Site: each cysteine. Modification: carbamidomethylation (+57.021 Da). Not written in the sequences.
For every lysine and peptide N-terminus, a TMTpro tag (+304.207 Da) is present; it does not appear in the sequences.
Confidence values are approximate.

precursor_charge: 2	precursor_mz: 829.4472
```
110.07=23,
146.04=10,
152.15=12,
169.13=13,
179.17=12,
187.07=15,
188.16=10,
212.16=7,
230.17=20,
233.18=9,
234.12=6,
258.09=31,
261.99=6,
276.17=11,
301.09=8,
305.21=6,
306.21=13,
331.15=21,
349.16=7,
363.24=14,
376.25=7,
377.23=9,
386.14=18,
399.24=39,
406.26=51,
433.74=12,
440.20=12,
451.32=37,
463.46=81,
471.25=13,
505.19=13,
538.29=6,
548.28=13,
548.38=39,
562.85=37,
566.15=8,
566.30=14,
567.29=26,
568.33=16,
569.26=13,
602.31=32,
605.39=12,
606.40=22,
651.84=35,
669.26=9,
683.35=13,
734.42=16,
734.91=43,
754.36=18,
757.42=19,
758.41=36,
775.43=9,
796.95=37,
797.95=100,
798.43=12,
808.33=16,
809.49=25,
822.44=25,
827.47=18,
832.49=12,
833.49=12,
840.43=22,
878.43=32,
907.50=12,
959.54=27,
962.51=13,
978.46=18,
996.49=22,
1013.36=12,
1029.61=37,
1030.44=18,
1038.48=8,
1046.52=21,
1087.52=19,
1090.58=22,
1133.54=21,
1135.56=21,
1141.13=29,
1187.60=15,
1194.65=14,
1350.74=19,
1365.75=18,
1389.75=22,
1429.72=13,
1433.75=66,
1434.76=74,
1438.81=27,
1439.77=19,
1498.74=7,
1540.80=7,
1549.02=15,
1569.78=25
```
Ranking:
  TCPVM[+15.9949]SGGPK (very likely)
Mods: oxidation on M5; Calculated mass: 1656.8824 Da; Backbone bonds with an ion: 6 of 9; Source protein: MOB kinase activator 3B (MOB3B, Q86TA1); Residues: 86-95; Order not fixed by the main ion series: P3-S6
Fragment ions: b1 = 406.26, y2 = 548.38, y1 = 451.32, b6 = 996.49, b6-H2O = 978.46, b2 = 566.30, b2-H2O = 548.28, y3 = 605.39, y6-CH4SO = 832.49, a2 = 538.29, tag ion = 305.21

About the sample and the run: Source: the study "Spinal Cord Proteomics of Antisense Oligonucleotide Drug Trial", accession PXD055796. Origin (species): Homo sapiens. Conditions of this sample: run type: fraction series; material: spinal cord tissue; extract: high-pH reversed-phase peptide fraction; fraction: 05. Enzyme: trypsin. Measured on Orbitrap Astral (HCD).